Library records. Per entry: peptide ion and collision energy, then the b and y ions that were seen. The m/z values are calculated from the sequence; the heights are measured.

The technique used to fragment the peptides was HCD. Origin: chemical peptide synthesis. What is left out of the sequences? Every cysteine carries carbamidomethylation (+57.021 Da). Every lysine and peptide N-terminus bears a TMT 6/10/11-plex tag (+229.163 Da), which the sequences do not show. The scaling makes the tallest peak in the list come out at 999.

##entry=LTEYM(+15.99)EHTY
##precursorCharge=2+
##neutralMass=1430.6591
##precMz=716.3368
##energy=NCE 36
182.081 : 90 y1
283.129 : 128 y2
343.254 : 218 b1
420.188 : 128 y3
444.302 : 141 b2
549.230 : 13 y4
573.345 : 781 b3
575.276 : 179 b7^2
625.800 : 90 b8^2
696.266 : 13 y5
736.408 : 999 b4
883.443 : 269 b5
1012.486 : 538 b6
$$$$

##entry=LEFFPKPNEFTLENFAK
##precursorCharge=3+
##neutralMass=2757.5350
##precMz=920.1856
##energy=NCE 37
343.254 : 575 b1
376.276 : 787 y1
447.313 : 575 y2
472.297 : 999 b2
594.381 : 363 y3
610.876 : 908 b6^2
619.365 : 908 b3
708.424 : 575 y4
716.424 : 242 b8^2
721.380 : 182 y10^2
766.434 : 818 b4
780.945 : 484 b9^2
837.467 : 424 y5
854.479 : 272 b10^2
863.486 : 61 b5
905.003 : 303 b11^2
948.535 : 91 y12^2
950.551 : 272 y6
961.545 : 151 b12^2
997.062 : 484 y13^2
1026.066 : 212 b13^2
1051.599 : 272 y7
1070.596 : 121 y14^2
1083.088 : 151 b14^2
1144.130 : 91 y15^2
1156.622 : 91 b15^2
1192.141 : 61 b16^2
1198.667 : 151 y8
1208.651 : 91 y16^2
1220.744 : 121 b6
1327.710 : 61 y9
1441.752 : 30 y10
1538.805 : 363 y11
$$$$

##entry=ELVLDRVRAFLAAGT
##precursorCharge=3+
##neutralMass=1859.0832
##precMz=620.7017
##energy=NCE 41
120.066 : 795 y1
177.087 : 591 y2
359.213 : 489 b1
472.297 : 591 b2
478.292 : 143 b6^2
531.314 : 693 y10^2
571.365 : 449 b3
605.877 : 143 b8^2
684.449 : 224 b4
714.930 : 326 b10^2
751.446 : 285 y14^2
771.472 : 408 b11^2
799.476 : 999 b5
806.990 : 347 b12^2
842.509 : 122 b13^2
905.520 : 143 y9
$$$$

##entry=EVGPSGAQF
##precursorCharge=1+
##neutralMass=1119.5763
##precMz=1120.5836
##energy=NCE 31
294.145 : 100 y2
359.213 : 999 b1
422.203 : 20 y4
458.281 : 929 b2
509.235 : 30 y5
515.303 : 669 b3
606.288 : 310 y6
612.355 : 80 b4
663.310 : 330 y7
699.387 : 390 b5
756.409 : 490 b6
762.378 : 230 y8
827.446 : 769 b7
955.505 : 799 b8
$$$$

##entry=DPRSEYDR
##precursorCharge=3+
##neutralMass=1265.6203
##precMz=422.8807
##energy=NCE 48
175.119 : 549 y1
290.146 : 40 y2
299.679 : 10 b3^2
345.197 : 999 b1
413.196 : 20 y6^2
442.250 : 140 b2
453.209 : 150 y3
461.723 : 70 y7^2
582.252 : 30 y4
669.284 : 160 y5
$$$$

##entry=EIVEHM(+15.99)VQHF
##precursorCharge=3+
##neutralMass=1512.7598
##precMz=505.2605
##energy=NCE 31
166.086 : 240 y1
303.145 : 310 y2
359.213 : 120 b1
407.687 : 110 y6^2
419.237 : 569 b5^2
431.204 : 30 y3
472.297 : 380 b2
492.755 : 509 b6^2
530.272 : 100 y4
542.289 : 320 b7^2
571.365 : 430 b3
606.318 : 400 b8^2
674.848 : 70 b9^2
677.308 : 190 y5
700.408 : 999 b4
814.366 : 90 y6
837.467 : 140 b5
943.409 : 30 y7
$$$$

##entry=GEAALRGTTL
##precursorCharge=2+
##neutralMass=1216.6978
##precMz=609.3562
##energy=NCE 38
132.102 : 110 y1
233.150 : 519 y2
287.192 : 170 b1
334.197 : 20 y3
391.219 : 10 y4
414.250 : 779 b6^2
416.234 : 410 b2
442.761 : 110 b7^2
487.271 : 300 b3
493.285 : 120 b8^2
543.809 : 360 b9^2
547.320 : 90 y5
558.308 : 999 b4
660.404 : 50 y6
671.393 : 500 b5
731.441 : 80 y7
802.478 : 260 y8
931.521 : 70 y9
$$$$

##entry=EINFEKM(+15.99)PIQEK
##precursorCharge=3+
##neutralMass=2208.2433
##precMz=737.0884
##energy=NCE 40
359.213 : 999 b1
376.276 : 609 y1
422.260 : 20 y5^2
472.297 : 320 b2
505.318 : 340 y2
586.340 : 410 b3
610.358 : 460 b6^2
633.377 : 410 y3
683.876 : 30 b7^2
733.408 : 200 b4
746.461 : 80 y4
843.514 : 509 y5
862.451 : 300 b5
990.549 : 40 y6
1219.709 : 40 b6
$$$$

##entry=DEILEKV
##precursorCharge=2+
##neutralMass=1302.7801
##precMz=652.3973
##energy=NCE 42
345.197 : 509 b1
474.240 : 999 b2
475.344 : 380 y2
587.324 : 689 b3
593.858 : 100 b6^2
604.387 : 250 y3
700.408 : 400 b4
717.471 : 280 y4
829.450 : 370 b5
830.555 : 90 y5
959.597 : 130 y6
$$$$

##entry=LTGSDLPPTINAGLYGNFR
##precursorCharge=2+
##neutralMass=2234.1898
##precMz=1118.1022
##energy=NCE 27
175.119 : 100 y1
322.187 : 40 y2
343.254 : 440 b1
444.302 : 90 b2
493.252 : 40 y4
501.323 : 50 b3
588.355 : 50 b4
656.315 : 50 y5
703.382 : 999 b5
710.373 : 100 y13^2
816.466 : 879 b6
826.421 : 60 y7
897.458 : 80 y8
913.519 : 70 b7
946.979 : 170 y18^2
1011.501 : 100 y9
1111.620 : 50 b9
1224.704 : 50 b10
1322.685 : 90 y12
1419.738 : 420 y13
1532.822 : 200 y14
1892.950 : 40 y18
$$$$

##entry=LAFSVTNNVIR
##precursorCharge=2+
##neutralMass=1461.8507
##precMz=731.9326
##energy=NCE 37
175.119 : 709 y1
288.203 : 100 y2
343.254 : 879 b1
387.271 : 60 y3
414.291 : 589 b2
501.314 : 130 y4
561.360 : 340 b3
615.357 : 80 y5
648.392 : 410 b4
716.405 : 180 y6
747.460 : 440 b5
815.473 : 130 y7
848.508 : 250 b6
902.505 : 400 y8
962.551 : 210 b7
1049.574 : 500 y9
1076.594 : 400 b8
1120.611 : 999 y10
1175.662 : 170 b9
1288.746 : 160 b10
$$$$

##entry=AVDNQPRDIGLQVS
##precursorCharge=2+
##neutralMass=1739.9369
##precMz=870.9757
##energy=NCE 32
400.276 : 143 b2
515.303 : 999 b3
563.296 : 285 b8^2
704.891 : 143 b11^2
757.404 : 285 b5
768.920 : 999 b12^2
818.454 : 571 b13^2
984.547 : 143 y9
1226.649 : 428 y11
$$$$

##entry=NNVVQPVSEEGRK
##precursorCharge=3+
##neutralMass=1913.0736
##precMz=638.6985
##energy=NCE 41
266.692 : 10 y2^2
295.203 : 230 y3^2
344.213 : 300 b1
359.724 : 180 y4^2
376.276 : 370 y1
424.245 : 20 y5^2
458.256 : 949 b2
467.761 : 40 y6^2
517.296 : 10 y7^2
557.324 : 999 b3
565.822 : 240 y8^2
589.398 : 120 y3
629.851 : 60 y9^2
656.393 : 639 b4
679.385 : 50 y10^2
718.441 : 80 y4
728.920 : 20 y11^2
769.910 : 30 b12^2
784.451 : 460 b5
785.941 : 30 y12^2
847.484 : 30 y5
881.504 : 60 b6
934.516 : 140 y6
980.573 : 30 b7
1033.584 : 50 y7
1130.637 : 410 y8
1258.695 : 80 y9
1357.764 : 90 y10
1382.711 : 10 b11
1456.832 : 10 y11
$$$$

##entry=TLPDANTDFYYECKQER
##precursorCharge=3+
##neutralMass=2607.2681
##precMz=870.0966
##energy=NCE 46
175.119 : 290 y1
304.162 : 50 y2
331.218 : 999 b1
395.243 : 10 y4^2
432.220 : 60 y3
444.302 : 579 b2
475.258 : 20 y5^2
539.779 : 20 y6^2
656.382 : 500 b4
702.843 : 10 y8^2
727.419 : 140 b5
776.377 : 40 y9^2
789.478 : 20 y4
841.462 : 70 b6
949.509 : 40 y5
1057.536 : 60 b8
1078.551 : 20 y6
1241.615 : 30 y7
1404.678 : 20 y8
$$$$